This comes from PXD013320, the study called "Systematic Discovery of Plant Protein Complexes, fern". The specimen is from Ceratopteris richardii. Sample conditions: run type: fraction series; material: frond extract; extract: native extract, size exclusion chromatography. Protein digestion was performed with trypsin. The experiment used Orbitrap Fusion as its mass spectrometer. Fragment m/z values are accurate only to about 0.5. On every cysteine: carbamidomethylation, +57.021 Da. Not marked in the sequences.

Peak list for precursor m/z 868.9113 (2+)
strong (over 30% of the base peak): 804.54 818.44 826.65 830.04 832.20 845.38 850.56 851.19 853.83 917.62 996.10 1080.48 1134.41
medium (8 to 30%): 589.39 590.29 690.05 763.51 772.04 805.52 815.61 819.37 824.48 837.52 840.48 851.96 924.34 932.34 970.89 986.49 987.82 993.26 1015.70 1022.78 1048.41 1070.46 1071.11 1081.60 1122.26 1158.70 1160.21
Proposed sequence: YNDTYYINSDTVLR [90%]
Chemical formula: C77H113N19O27 | Theoretical neutral mass: 1735.8053 Da | Precursor error: +1.6 ppm | Bond coverage: 4 of 13 | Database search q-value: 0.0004 | Protein: phenylalanine--tRNA ligase (KP509_07G024500, A0A8T2UGM6) | Position in protein: 154-167 | Stretches of unproven order: Y1-Y5, N8-S9, D10-R14
Peak identities:
mz,ion
804.54,y7
917.62,y8
1080.48,y9
1134.41,b9
805.52,y7 iso1
1081.60,y9 iso1